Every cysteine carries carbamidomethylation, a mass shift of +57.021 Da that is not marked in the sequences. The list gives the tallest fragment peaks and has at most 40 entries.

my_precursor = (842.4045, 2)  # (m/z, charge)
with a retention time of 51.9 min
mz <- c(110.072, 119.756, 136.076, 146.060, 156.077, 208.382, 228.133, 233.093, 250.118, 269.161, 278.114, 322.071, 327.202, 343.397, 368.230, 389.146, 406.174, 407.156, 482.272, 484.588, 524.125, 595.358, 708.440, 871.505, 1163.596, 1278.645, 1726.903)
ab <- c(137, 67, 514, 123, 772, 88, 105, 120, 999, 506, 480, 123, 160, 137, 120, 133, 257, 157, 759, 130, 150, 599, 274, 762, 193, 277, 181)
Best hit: NYQDYEYLINVIH
Certainty: 99%
Competing matches: none close
Chemical formula: C78H110N18O24; Calculated mass: 1682.7940 Da; Error: +0.2 ppm; Explained intensity: 84%; Protein: Myelin proteolipid protein (PLP1, P60201); Protein positions: 54-66; Precursor neutral mass: 1682.794 Da
Explained peaks:
  110.072 Imm-H
  136.076 Imm-Y
  156.077 y1
  228.133 internal-IN
  250.118 a2
  269.161 y2
  278.114 b2
  327.202 internal-INV
  368.230 y3
  389.146 b3-17
  406.174 b3
  407.156 internal-YQD
  482.272 y4
  595.358 y5
  708.440 y6
  871.505 y7
  1278.645 y10

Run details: Source species: Homo sapiens. Fragmentation: HCD.